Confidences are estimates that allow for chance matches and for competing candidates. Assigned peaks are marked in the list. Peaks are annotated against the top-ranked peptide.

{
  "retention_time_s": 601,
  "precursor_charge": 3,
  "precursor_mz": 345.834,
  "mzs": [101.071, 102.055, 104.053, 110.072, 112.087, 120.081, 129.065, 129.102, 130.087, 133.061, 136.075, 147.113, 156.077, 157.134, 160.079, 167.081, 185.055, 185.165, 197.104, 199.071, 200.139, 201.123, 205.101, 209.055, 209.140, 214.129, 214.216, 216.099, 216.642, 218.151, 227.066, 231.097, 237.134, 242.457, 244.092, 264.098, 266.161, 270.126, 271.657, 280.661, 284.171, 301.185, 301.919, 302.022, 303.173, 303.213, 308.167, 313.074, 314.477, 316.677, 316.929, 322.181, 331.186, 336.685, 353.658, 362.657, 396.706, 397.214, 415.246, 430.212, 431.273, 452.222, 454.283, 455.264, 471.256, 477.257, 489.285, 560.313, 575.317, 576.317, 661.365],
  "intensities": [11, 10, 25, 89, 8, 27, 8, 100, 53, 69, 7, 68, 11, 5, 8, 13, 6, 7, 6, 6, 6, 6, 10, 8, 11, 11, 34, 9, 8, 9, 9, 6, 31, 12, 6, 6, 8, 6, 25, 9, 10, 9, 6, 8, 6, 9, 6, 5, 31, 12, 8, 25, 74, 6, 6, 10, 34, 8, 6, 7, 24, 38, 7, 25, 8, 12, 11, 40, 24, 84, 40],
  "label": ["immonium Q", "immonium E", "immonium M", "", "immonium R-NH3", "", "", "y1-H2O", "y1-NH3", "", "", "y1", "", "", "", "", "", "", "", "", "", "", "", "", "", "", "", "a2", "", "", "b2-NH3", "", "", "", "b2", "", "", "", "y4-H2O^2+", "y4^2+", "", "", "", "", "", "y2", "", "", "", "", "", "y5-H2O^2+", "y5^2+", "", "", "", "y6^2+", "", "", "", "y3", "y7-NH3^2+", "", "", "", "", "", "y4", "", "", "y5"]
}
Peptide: DQMTEQRK
Est. probability: 99%
Not ruled out: none
Elemental formula: C40H70N14O16S; Calculated monoisotopic mass: 1034.4815 Da; Cleavages seen: 6 of 7; Taxon: Mus musculus; Residues the ladder does not order: D1-Q2

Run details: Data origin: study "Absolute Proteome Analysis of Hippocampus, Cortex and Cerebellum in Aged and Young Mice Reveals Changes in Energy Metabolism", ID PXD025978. Sample species: Mus musculus. Sample conditions: strain: C57BL/10J; extract: SDS lysate, MED FASP LysC and trypsin digest. Digest: trypsin. Acquisition: HCD on Q Exactive HF.